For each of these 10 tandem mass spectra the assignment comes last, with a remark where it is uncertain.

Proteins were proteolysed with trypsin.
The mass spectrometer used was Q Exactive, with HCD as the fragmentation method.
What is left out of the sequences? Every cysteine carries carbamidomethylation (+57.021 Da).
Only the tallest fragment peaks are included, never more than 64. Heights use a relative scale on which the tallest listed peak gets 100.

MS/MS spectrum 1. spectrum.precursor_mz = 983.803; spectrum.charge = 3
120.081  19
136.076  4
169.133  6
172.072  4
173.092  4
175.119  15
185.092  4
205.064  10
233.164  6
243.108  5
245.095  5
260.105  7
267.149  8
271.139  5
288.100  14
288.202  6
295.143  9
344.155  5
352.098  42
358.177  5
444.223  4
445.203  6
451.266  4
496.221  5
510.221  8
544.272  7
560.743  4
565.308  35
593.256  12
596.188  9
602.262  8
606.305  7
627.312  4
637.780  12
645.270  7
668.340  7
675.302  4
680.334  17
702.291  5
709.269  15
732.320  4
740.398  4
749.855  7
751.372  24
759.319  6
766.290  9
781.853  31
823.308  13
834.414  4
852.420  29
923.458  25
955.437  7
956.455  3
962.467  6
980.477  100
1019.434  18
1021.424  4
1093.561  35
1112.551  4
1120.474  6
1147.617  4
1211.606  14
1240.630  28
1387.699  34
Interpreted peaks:
imm. F 120.081
imm. Y 136.076
int. GN 172.072
int. TA 173.092
y1 175.119
int. AGN 243.108
int. PM[+15.9949] 245.095
int. FF-CO 267.149
int. GNV 271.139
y2 288.202
int. FF 295.143
int. TAGN 344.155
b3 352.098
int. PM[+15.9949]L 358.177
y3 451.266
y4 565.308
b5 596.188
b6-CH4SO 645.270
y5 680.334
b7-CH4SO 702.291
b6 709.269
y6 751.372
b8-CH4SO 759.319
b7 766.290
b8 823.308
y7-H2O 834.414
y7 852.420
y8 923.458
b10-CH4SO 955.437
y9-H2O 962.467
y9 980.477
b10 1019.434
y10 1093.561
y22-NH3++ 1112.551
b11 1120.474
y11 1240.630
y12 1387.699
Top candidate: M[+31.9898]GMPM[+15.9949]LGGPVTTAGNVFFIGATADNYLR
Probability: 70%
Not ruled out: MGM[+31.9898]PM[+15.9949]LGGPVTTAGNVFFIGATADNYLR (15%)
The peaks do not settle the modification site.

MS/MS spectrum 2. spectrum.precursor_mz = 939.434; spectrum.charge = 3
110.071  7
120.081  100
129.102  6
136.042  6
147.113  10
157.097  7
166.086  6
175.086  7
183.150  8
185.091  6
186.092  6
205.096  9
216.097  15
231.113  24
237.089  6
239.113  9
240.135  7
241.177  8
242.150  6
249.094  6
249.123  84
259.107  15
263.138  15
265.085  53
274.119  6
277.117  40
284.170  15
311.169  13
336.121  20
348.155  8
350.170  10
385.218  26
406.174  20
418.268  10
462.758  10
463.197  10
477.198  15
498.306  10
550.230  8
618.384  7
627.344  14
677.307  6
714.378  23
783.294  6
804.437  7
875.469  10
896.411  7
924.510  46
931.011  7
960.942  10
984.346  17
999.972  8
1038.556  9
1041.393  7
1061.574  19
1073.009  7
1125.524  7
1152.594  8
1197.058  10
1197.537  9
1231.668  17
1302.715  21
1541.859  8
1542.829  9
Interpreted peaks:
imm. H 110.071
imm. F 120.081
y1-H2O 129.102
y1 147.113
int. FG 205.096
int. SQ 216.097
int. TH 239.113
int. QL 242.150
a2 249.123
b2-H2O 259.107
b2 277.117
y2 284.170
y3 385.218
b3-H2O 406.174
y8++ 462.758
b4-H2O 463.197
y4 498.306
b5-H2O 550.230
y5 627.344
y6 714.378
b8 896.411
y8 924.510
y16++ 960.942
y9 1038.556
y18-NH3++ 1073.009
y10 1152.594
y21++ 1197.058
Top candidate: EFFGSSQLSQFM[+31.9898]DQNNPLSEITHK
Probability: 85%
Not ruled out: none found
Modifications: dioxidation on M12 | Theoretical neutral mass: 2815.2759 Da | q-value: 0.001

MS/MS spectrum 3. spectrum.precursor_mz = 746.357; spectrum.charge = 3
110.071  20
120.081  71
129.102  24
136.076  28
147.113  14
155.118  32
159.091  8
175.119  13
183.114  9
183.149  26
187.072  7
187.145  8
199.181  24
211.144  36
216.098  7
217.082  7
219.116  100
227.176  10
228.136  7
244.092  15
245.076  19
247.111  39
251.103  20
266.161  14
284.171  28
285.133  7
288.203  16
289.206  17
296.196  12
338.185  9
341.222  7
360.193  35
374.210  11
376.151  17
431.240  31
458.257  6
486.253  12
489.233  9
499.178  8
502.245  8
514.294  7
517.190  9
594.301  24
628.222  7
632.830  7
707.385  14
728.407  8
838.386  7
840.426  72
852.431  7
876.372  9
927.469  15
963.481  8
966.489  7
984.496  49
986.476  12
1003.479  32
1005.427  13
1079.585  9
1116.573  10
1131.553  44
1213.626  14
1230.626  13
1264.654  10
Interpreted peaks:
imm. H 110.071
imm. F 120.081
y1-H2O 129.102
imm. Y 136.076
y1 147.113
b2-CH4SO 183.114
int. GE 187.072
int. DE-CO 217.082
a2 219.116
int. GEG 244.092
int. DE 245.076
b2 247.111
y2-H2O 266.161
y2 284.171
int. FH 285.133
b3-CH4SO 296.196
b3 360.193
y3 431.240
y4 594.301
y5 707.385
b9 876.372
y7 927.469
y8 984.496
b10 1005.427
y9 1131.553
y10 1230.626
Top candidate: M[+15.9949]VLSGEGADEVFGGYLYFHK picked at isotope +2
Probability: 99%
Not ruled out: none found
Modifications: oxidation on M1 | Theoretical neutral mass: 2234.0354 Da | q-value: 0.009

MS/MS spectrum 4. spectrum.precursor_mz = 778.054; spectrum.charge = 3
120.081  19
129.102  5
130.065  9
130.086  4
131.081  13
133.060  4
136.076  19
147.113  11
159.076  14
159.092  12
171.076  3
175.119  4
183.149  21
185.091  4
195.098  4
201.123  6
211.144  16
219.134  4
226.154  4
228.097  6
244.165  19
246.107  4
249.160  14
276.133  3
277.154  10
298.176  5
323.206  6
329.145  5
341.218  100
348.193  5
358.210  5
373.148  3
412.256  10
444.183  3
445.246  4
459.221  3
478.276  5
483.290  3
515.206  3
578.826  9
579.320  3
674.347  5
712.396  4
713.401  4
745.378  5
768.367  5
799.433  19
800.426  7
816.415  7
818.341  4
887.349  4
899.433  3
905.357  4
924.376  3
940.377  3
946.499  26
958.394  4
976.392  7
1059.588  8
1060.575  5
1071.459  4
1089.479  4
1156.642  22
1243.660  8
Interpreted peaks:
imm. F 120.081
y1-H2O 129.102
y1-NH3 130.086
a2 131.081
y1 147.113
b2 159.076
imm. W 159.092
int. PL-CO 183.149
int. SP 185.091
int. LS 201.123
int. PL 211.144
y2-H2O 226.154
b3-H2O 228.097
y2 244.165
b3 246.107
int. LSP 298.176
y3-H2O 323.206
b4-H2O 329.145
y3 341.218
y7-NH3++ 348.193
int. PLF 358.210
int. ADW 373.148
y4 412.256
int. SPLF 445.246
y5 483.290
b6-H2O 515.206
y11++ 578.826
int. PLFSTQ 674.347
y7 712.396
y8 799.433
b9-H2O 887.349
b9 905.357
y9 946.499
b10-H2O 958.394
b10 976.392
y10 1059.588
b11-H2O 1071.459
b11 1089.479
y11 1156.642
y12 1243.660
Top candidate: SASTGEADWALSPLFSTQAAPPK
Probability: 99%
Not ruled out: none found
Modifications: none | Theoretical neutral mass: 2331.1383 Da | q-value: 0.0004 | Termini: one end was not made by the enzyme

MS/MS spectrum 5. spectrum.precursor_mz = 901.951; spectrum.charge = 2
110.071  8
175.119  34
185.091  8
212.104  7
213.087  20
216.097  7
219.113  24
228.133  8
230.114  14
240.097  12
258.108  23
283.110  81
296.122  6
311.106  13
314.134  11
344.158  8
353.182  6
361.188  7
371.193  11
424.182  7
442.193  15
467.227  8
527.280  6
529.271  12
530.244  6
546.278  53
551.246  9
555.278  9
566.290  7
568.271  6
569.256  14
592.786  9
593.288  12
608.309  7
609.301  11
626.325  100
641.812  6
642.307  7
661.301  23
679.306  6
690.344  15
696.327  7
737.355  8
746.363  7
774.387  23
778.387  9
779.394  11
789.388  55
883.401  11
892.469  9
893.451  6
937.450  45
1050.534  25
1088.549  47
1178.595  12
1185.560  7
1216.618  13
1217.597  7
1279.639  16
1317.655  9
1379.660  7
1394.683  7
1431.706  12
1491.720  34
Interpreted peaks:
y1 175.119
int. NT 216.097
int. IN 228.133
a2 230.114
b2-H2O 240.097
b2 258.108
y3-NH3 344.158
b3-H2O 353.182
b3 371.193
b4-H2O 467.227
y5 529.271
b5-H2O 568.271
b5-NH3 569.256
y6-H2O 608.309
y6-NH3 609.301
y6 626.325
b6-H2O 696.327
y7 789.388
b7-NH3 883.401
y9 1088.549
y10 1216.618
y11 1317.655
y12 1431.706
Top candidate: QEINTQWIYPPAADR picked at isotope +1
Probability: 99%
Not ruled out: none found
Modifications: none | Theoretical neutral mass: 1800.8795 Da | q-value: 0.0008

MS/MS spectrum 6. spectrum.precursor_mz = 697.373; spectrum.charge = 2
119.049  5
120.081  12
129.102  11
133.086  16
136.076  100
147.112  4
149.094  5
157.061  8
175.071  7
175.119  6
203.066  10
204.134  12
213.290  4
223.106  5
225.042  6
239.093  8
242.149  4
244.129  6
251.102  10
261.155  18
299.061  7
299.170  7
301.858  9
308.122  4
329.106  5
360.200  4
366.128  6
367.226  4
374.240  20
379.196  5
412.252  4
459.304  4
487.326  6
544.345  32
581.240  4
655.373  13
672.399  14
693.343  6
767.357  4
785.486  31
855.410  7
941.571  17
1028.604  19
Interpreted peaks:
y1-H2O 129.102
imm. Y 136.076
y1 147.112
a2 175.071
b2 203.066
y2 204.134
int. YS-CO 223.106
int. IQ 242.149
y3-NH3 244.129
int. YS 251.102
y3 261.155
int. IQG 299.170
int. YSG 308.122
b3 366.128
y4 374.240
int. IQGL 412.252
y5 487.326
y6 544.345
y7-NH3 655.373
y7 672.399
y8 785.486
y10 941.571
y11 1028.604
Top candidate: SDYSGVIQGLLGGK
Probability: 99%
Not ruled out: none found
Modifications: none | Theoretical neutral mass: 1392.7249 Da | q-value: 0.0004 | Termini: one end was not made by the enzyme

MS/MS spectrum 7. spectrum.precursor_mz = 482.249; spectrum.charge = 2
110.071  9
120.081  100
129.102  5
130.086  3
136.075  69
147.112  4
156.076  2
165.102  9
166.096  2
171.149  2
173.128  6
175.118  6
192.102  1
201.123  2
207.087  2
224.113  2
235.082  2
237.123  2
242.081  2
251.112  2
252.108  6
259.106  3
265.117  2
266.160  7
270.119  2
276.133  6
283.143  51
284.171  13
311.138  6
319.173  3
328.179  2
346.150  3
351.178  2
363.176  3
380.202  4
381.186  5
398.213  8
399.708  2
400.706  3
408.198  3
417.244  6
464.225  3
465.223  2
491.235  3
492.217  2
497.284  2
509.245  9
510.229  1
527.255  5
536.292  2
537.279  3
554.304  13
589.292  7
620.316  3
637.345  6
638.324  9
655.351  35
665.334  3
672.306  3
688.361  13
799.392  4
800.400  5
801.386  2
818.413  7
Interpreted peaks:
imm. F 120.081
y1 175.118
b2-NH3 259.106
b2 276.133
y7-H2O++ 399.708
y3 417.244
y5 589.292
y6 688.361
y7-NH3 799.392
Top candidate: FQVGDIER
Probability: 35%
Not ruled out: none found

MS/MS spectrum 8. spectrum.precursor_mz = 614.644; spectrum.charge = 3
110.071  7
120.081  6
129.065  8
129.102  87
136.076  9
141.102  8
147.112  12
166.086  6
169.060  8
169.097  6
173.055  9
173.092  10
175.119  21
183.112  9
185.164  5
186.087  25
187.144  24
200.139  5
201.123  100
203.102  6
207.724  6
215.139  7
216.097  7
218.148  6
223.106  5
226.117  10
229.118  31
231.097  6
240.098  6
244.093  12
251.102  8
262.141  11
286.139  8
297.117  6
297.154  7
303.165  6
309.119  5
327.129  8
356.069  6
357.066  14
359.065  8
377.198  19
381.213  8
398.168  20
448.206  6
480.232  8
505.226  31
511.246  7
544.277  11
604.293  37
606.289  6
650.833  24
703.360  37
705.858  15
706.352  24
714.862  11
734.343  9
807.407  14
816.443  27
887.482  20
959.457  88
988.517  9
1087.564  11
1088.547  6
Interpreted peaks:
y1 175.119
a2 201.123
b2 229.118
b3 286.139
y7++ 480.232
y8++ 544.277
y11++ 650.833
y12-H2O++ 705.858
y12-NH3++ 706.352
y12++ 714.862
y5 734.343
y14++ 807.407
y7 959.457
Top candidate: DLGQQGGVKPQEVEW[+15.9949]R
Probability: 75%
Not ruled out: none found

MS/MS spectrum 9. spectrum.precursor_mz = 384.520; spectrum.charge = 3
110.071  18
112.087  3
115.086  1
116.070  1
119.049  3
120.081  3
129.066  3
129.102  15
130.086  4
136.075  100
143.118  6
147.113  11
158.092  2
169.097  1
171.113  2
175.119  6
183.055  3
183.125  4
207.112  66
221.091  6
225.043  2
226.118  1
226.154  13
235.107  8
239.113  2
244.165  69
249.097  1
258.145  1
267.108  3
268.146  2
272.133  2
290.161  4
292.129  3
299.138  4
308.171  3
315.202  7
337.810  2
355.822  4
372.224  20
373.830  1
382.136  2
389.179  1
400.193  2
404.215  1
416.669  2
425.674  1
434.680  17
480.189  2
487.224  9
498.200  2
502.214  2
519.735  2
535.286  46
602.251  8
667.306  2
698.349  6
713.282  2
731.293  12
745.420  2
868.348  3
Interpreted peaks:
imm. H 110.071
imm. R-NH3 112.087
a2 143.118
y1-NH3 158.092
b2 171.113
y1 175.119
y2 272.133
y3 400.193
y7-H2O++ 425.674
y7++ 434.680
y4 487.224
y9++ 519.735
y5 602.251
y6-H2O 713.282
y6 731.293
y7 868.348
Top candidate: LGIHEDSQN[-17.0265]R
Probability: 60%
Not ruled out: LGIHEDSQ[-17.0265]NR (10%)
The peaks do not settle the modification site.

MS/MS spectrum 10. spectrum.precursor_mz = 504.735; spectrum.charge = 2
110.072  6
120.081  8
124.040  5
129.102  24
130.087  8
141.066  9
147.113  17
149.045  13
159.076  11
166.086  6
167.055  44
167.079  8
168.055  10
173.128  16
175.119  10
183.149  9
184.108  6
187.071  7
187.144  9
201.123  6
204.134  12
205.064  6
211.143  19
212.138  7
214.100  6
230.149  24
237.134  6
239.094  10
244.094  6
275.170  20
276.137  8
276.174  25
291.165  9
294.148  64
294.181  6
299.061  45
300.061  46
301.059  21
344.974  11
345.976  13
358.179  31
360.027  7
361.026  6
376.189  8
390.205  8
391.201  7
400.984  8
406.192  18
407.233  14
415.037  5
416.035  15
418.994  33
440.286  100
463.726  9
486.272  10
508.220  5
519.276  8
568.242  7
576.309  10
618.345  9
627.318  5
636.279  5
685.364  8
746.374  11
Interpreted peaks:
y1-H2O 129.102
y1-NH3 130.087
y1 147.113
a2 159.076
b2 187.071
b3 244.094
y3 291.165
y4 406.192
y5 519.276
y6 618.345
Top candidate: GEGM[+15.9949]VLN[+0.9840]GSK
Probability: 90%
Not ruled out: none found
Modifications: oxidation on M4 and deamidation on N7 | Theoretical neutral mass: 1007.4594 Da | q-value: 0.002